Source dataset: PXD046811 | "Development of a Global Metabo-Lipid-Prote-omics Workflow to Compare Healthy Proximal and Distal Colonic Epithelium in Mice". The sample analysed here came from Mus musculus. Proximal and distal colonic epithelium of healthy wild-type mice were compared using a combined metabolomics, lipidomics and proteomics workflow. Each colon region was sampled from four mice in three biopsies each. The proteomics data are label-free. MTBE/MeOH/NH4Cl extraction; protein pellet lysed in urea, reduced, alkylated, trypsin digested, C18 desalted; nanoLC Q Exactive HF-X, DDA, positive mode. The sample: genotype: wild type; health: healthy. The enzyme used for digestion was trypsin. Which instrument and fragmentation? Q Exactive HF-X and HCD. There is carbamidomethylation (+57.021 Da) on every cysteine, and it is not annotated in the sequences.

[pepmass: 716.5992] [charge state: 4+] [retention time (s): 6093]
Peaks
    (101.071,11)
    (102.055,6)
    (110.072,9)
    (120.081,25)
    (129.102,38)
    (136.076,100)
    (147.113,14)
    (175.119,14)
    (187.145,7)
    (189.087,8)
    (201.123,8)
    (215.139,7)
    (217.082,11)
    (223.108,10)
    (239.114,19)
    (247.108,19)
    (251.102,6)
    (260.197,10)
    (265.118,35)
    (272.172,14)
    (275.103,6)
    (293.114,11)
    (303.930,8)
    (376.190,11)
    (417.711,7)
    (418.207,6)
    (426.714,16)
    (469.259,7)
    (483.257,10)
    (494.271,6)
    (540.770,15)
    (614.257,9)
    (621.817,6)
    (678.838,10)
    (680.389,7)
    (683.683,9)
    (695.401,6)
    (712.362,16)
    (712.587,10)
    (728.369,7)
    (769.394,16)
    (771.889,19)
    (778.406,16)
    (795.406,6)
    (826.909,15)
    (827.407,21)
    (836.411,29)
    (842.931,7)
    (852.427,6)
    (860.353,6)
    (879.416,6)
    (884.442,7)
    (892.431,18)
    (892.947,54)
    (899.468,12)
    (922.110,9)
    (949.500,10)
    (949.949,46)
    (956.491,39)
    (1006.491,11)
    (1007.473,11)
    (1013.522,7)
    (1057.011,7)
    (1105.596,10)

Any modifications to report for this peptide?
No, none to report.

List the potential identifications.
#1 VKEHQETLDMDNPRDFIDCFLIK, confident

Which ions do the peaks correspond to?
949.949 y15++, 129.102 y1-H2O+, 120.081 immonium F, 827.407 y13++ isotope, 892.431 y14++, 769.394 y12++, 426.714 b7++, 826.909 y13++, 540.770 b9++, 147.113 y1+, 101.071 immonium Q, 376.190 b6++, 1006.491 y16++, 260.197 y2+, 483.257 b8++, 110.072 immonium H, 922.110 y22+++, 417.711 b7-H2O++, 1057.011 y17++, 187.145 y3++, 680.389 y5+, 102.055 immonium E, 795.406 y6+, 852.427 b7+, 494.271 b4+, 879.416 y21+++, 418.207 b7-NH3++

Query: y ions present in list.
y1, y2, y3, y5, y6, y12, y13, y14, y15, y16, y17, y21 and y22.

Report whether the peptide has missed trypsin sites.
Total missed: 2 (after K2 and R14).

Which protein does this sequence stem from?
Cytochrome P450 2C55 (Cyp2c55, Q9D816), residues 248 to 270.